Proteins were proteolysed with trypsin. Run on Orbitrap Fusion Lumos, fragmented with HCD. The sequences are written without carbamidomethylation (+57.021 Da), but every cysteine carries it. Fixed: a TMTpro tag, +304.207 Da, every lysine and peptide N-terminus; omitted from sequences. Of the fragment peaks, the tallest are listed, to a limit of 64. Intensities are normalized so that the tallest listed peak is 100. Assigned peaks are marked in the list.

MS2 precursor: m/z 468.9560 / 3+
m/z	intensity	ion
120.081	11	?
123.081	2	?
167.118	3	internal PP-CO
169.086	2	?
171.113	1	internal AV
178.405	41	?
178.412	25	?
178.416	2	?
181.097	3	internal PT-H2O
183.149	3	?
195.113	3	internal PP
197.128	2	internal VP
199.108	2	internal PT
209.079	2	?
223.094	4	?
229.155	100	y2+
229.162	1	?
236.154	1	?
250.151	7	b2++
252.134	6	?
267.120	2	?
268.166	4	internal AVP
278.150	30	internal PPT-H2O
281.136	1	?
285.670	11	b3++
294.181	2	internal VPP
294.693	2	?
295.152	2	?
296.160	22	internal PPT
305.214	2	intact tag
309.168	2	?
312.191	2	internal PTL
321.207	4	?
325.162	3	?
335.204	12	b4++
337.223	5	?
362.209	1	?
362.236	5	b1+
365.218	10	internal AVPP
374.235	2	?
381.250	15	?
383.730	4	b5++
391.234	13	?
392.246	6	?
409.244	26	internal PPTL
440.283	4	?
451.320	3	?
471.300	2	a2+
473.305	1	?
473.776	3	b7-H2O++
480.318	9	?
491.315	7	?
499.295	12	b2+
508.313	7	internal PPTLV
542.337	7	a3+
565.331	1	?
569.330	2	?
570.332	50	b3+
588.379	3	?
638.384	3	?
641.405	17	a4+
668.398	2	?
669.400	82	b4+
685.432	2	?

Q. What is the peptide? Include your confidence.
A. GHAVPPTLVPL
How sure: probable, 95%
Also possible: nothing close

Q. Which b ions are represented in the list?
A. b1, b2, b3, b4 and b5.

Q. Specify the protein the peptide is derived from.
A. Interferon regulatory factor 2-binding protein 2 (IRF2BP2, Q7Z5L9), residues 181 to 191.

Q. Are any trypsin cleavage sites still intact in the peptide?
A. No.